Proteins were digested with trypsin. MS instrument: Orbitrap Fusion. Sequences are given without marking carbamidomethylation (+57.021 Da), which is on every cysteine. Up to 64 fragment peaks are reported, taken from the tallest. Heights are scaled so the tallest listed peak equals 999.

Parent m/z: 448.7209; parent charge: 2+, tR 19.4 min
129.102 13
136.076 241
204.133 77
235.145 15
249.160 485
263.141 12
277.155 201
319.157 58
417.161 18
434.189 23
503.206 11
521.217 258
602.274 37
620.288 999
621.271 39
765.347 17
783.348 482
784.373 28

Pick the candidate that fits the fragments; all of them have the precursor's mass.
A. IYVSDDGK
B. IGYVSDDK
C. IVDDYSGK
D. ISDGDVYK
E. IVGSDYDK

Selected: A, IYVSDDGK.

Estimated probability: 0.99
Ion assignments: 129.102 -> y1-H2O | 136.076 -> Imm-Y | 204.133 -> y2 | 249.160 -> a2 | 277.155 -> b2 | 319.157 -> y3 | 417.161 -> y4-NH3 | 434.189 -> y4 | 503.206 -> y5-H2O | 521.217 -> y5 | 602.274 -> y6-H2O | 620.288 -> y6 | 765.347 -> y7-H2O | 783.348 -> y7